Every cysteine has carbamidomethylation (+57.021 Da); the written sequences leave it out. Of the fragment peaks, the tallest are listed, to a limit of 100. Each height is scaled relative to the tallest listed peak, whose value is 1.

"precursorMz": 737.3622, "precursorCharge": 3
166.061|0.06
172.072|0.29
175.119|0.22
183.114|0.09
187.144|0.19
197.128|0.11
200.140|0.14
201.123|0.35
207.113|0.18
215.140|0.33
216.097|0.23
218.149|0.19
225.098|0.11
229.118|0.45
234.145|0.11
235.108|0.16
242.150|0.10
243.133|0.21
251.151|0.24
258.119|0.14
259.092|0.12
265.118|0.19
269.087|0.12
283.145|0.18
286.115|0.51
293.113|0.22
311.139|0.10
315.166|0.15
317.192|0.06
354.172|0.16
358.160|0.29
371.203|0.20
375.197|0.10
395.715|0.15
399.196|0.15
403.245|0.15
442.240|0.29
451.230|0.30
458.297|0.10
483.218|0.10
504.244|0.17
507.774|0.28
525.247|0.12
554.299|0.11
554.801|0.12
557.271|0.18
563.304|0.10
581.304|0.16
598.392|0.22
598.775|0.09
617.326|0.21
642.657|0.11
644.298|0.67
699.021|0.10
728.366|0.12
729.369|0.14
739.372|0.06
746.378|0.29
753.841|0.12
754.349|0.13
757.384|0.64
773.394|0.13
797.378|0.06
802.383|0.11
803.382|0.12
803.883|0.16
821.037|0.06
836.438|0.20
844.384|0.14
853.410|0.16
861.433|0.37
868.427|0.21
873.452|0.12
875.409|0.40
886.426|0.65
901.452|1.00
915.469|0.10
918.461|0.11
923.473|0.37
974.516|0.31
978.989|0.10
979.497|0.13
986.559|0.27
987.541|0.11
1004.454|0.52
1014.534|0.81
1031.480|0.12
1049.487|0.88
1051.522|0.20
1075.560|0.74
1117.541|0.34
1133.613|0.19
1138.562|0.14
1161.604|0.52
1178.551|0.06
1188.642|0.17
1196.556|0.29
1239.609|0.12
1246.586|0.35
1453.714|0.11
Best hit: VFRPESGQLFYEISDAHSK 0.90
Monoisotopic mass: 2209.0804 Da
Cleavages seen: 12 of 18
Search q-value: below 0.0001
Protein's organism: Nematostella vectensis
Neutral mass: 2209.065 Da
Residues whose order the peaks leave open: V1-R3, P4-G7, S18-K19
What each peak is:
y2	234.145
y3	371.203
b3	403.245
y4	442.240
b8^2	451.230
b9^2	507.774
y9^2	525.247
y5	557.271
b10^2	581.304
y6	644.298
y7-H2O	739.372
y7	757.384
b7	773.394
a8	873.452
y8	886.426
b8	901.452
b9	1014.534
y9-H2O	1031.480
y9	1049.487
a10	1133.613
b10	1161.604
y10-H2O	1178.551
y10	1196.556
b12	1453.714
Apparently also in the isolation window: VEELEEELEAER, 2+, precursor 737.85. Ions: y1 175.119, b2 229.118, b3 358.160, y3 375.197, y4 504.244, y5 617.326, y7 875.409, y8 1004.454, y9 1117.541, y10 1246.586

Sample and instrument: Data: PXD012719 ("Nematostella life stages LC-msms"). Sampled organism(s): Nematostella vectensis. The proteins were cleaved with trypsin. Instrument and fragmentation method: Q Exactive, HCD.